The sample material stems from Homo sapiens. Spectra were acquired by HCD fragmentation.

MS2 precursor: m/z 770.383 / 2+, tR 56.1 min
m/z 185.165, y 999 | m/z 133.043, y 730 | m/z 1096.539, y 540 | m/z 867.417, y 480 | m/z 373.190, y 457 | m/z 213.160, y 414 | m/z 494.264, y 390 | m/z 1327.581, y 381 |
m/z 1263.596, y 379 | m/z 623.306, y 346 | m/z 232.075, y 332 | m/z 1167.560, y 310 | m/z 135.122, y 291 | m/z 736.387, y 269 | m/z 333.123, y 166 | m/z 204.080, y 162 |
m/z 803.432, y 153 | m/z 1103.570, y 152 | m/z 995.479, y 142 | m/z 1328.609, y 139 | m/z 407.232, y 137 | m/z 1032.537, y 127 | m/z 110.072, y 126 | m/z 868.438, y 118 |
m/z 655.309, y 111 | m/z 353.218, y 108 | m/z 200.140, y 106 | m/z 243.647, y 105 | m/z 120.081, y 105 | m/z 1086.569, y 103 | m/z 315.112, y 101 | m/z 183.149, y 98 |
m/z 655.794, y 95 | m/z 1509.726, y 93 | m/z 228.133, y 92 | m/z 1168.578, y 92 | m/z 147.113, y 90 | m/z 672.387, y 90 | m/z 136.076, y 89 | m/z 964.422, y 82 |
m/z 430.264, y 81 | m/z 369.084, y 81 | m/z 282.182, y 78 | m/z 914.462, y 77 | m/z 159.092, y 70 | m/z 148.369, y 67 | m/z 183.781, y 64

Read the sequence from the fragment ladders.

At charge 2+, a precursor m/z of 770.383 gives a neutral mass of 1538.751 Da.

Take water plus a proton (19.018) as the start and read the y series from the C-terminus:
y1 147.113: +128.095 = K
y3 407.232: +260.119 = possibly L/I + M(+15.99), or P + Y
y4 494.264: +87.032 = S
y5 623.306: +129.042 = E
y6 736.387: +113.081 = L/I
y7 867.417: +131.030 = M
y8 995.479: +128.062 = Q
y9 1096.539: +101.060 = T
y10 1167.560: +71.021 = A
y11 1327.581: +160.021 = C(+57.02)
Intact peptide (MH+) less the final y ion: 212.18 = a gap that this step does not resolve

b series | from N-terminus | start H+ (1.007):
b2 213.160: +212.153 = possibly L/I + V
b3 373.190: +160.030 = C(+57.02)

That gives {212.153}C[Carbamidomethyl]ATQMLES{260.119}K; these steps do not settle the rest. Any L could be I.

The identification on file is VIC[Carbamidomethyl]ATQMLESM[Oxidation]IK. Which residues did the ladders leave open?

212.153: VI, 212.152 by calculation
260.119: M[Oxidation]I, 260.119 by calculation
Its calculated mass is 1538.751 Da, and the precursor gives 1538.751.

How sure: confident, 99%
Explained peaks: [(133.043, "imm(C(cam))"), (147.113, "y1"), (185.165, "a2"), (204.080, "C[Carbamidomethyl]A-CO internal"), (213.160, "b2"), (232.075, "C[Carbamidomethyl]A internal"), (315.112, "C[Carbamidomethyl]AT-H2O internal"), (333.123, "C[Carbamidomethyl]AT internal"), (373.190, "b3"), (407.232, "y3"), (430.264, "y4-CH4SO"), (494.264, "y4"), (623.306, "y5"), (655.309, "y11-H2O²⁺"), (655.794, "y11-NH3²⁺"), (672.387, "y6-CH4SO"), (736.387, "y6"), (803.432, "y7-CH4SO"), (867.417, "y7"), (995.479, "y8"), (1032.537, "y9-CH4SO"), (1096.539, "y9"), (1103.570, "y10-CH4SO"), (1167.560, "y10"), (1327.581, "y11")]